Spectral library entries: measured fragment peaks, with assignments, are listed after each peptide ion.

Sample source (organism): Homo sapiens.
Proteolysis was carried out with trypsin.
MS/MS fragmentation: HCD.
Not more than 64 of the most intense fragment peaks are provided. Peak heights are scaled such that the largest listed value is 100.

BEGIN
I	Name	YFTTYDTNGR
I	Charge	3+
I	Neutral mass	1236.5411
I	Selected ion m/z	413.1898
       m/z     height assignment
--------------------------------
   107.050          1
   110.072          1
   112.076          3
   112.088          2 R-NH3 immonium
   119.050          6
   120.081         17 F immonium
   129.103          1
   130.087          5
   136.076        100 Y immonium
   144.066          1
   147.045          1
   157.098          3
   158.093          4     y1-NH3
   171.077          1
   175.108          5  int TT-CO
   175.120          6         y1
   176.108          3
   185.093          9 int TT-H2O
   189.087          2  int DT-CO
   197.129          2
   199.072          1 int DT-H2O
   203.103          5     int TT
   215.115          3     y2-NH3
   216.098          1     int TN
   217.083          1     int DT
   221.129          3  int FT-CO
   224.120          2       y4++
   231.114          2 int FT-H2O
   232.141         12         y2
   234.617          3
   237.124          4  int TY-CO
   249.124          2     int FT
   265.119          2     int TY
   272.628          1   y5-H2O++
   279.099          2     int YD
   283.145         25         a2
   311.140         13         b2
   312.135          4
   314.151          2
   329.158          5     y3-NH3
   332.162          2
   346.185         18         y3
   348.156          2
   354.160          1   y6-H2O++
   380.148          1    int TYD
   394.178          6     b3-H2O
   401.186          1
   403.206          2
   424.190          1
   430.206          2     y4-NH3
   430.268          1
   447.233         21         y4
   477.215          4
   495.226          5     b4-H2O
   527.222          2
   544.250          9     y5-H2O
   545.246          3
   562.260         14         y5
   707.313          7     y6-H2O
   725.324          1         y6
   808.362          2     y7-H2O
END
Confidence: very high, 99%

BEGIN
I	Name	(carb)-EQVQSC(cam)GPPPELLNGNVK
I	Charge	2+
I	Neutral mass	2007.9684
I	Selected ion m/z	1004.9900
       m/z     height assignment
--------------------------------
   138.054         19
   143.755          3
   145.060          3         a1
   147.112          3         y1
   168.065          3
   172.071          3     int NG
   173.056         29         b1
   175.118          4
   183.112          5
   190.082          4
   195.111          3     int PP
   200.139          4  int QV-CO
   204.086         16
   211.107          5
   228.134         17     int QV
   234.099         11
   240.097          7
   246.181          3         y2
   258.108         11
   273.118          5         a2
   283.103          6     b2-H2O
   284.087          4     b2-NH3
   301.114        100         b2
   325.115          3
   338.184          4
   339.166         13
   341.183          3
   356.193          5    int QVQ
   372.189         13         a3
   400.182         40         b3
   401.181          3
   417.246         14         y4
   421.206         12   int PPPE
   457.192          3
   528.243          4         b4
   531.288         25         y5
   534.292          4  int PPPEL
   540.810          5      y10++
   550.325          4  int PPELL
   559.508          3
   589.828          3
   598.246          4     b5-NH3
   615.277          6         b5
   644.374         19         y6
   647.370          4
   757.455         18         y7
   889.474          4
   896.987          3
   897.483         11
   942.501          4
   952.499          4
   983.556         16         y9
   984.547          5
   999.520         15
  1032.536          5
  1080.596         18        y10
  1160.618         11    y11-NH3
  1177.656         46        y11
  1216.667          4    y12-H2O
  1234.680         35        y12
  1364.644          4
  1394.696          6        y13
  1481.737         14        y14
  1593.764          4
END
Confidence: very high, 99%